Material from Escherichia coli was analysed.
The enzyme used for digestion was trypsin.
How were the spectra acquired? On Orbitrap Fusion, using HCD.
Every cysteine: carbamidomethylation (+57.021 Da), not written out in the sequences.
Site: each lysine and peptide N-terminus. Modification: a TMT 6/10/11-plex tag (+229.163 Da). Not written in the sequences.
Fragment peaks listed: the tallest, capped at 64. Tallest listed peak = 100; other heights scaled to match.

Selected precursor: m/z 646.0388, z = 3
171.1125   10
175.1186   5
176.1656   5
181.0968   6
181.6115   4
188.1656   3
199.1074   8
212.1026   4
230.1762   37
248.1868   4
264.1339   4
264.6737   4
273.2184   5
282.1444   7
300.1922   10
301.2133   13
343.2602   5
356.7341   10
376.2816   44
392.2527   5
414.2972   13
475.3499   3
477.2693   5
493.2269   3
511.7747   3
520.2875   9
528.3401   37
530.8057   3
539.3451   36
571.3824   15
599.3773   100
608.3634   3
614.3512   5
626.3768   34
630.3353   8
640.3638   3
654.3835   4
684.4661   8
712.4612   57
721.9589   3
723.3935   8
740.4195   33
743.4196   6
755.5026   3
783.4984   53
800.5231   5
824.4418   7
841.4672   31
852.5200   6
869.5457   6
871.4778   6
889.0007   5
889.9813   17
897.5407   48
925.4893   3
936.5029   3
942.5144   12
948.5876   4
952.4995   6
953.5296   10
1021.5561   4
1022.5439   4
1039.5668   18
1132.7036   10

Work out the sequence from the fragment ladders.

The precursor ion at m/z 646.0388 carries charge 3+, so its neutral mass is 1935.095 Da.

For the y series, read from the C-terminus and start from water plus a proton (19.018):
y1 376.2816: +357.2638 = K(+229.16)
y2 539.3451: +163.0635 = Y
y3 626.3768: +87.0317 = S
y4 740.4195: +114.0427 = N
y5 841.4672: +101.0477 = T
y6 942.5144: +101.0472 = T
y7 1039.5668: +97.0524 = P
Remaining mass between the last y ion and MH+: 896.54 = a gap that this step does not resolve

Take a proton (1.007) as the start and read the b series from the N-terminus:
b1 301.2133: +300.2060 = A with the terminal +229.16
b2 414.2972: +113.0839 = L/I
b3 528.3401: +114.0429 = N
b4 599.3773: +71.0372 = A
b5 712.4612: +113.0839 = L/I
b6 783.4984: +71.0372 = A
b7 897.5407: +114.0423 = N

The matched peptide is AINALANPTTNSYK, calculated mass 1935.083 Da. The steps do not tell L from I, so the letters chosen there are not shown by the ladders.

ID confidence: 99%
Peak labels: 376.2816 is y1 +K, 539.3451 is y2 +Y, 626.3768 is y3 +S, 740.4195 is y4 +N, 841.4672 is y5 +T, 942.5144 is y6 +T, 1039.5668 is y7 +P, 520.2875 is y7++, 301.2133 is b1 +A, 414.2972 is b2 +I, 528.3401 is b3 +N, 599.3773 is b4 +A, 712.4612 is b5 +L, 783.4984 is b6 +A, 897.5407 is b7 +N, 608.3634 is y3-H2O, 723.3935 is y4-NH3, 824.4418 is y5-NH3, 925.4893 is y6-NH3, 1021.5561 is y7-H2O, 1022.5439 is y7-NH3, 511.7747 is y7-NH3++, 273.2184 is a1, 571.3824 is a4, 684.4661 is a5, 755.5026 is a6, 869.5457 is a7, 640.3638 is p-NH3+++, 171.1125 is internal PT-CO, 181.0968 is internal PT-H2O, 199.1074 is internal PT, 212.1026 is internal NP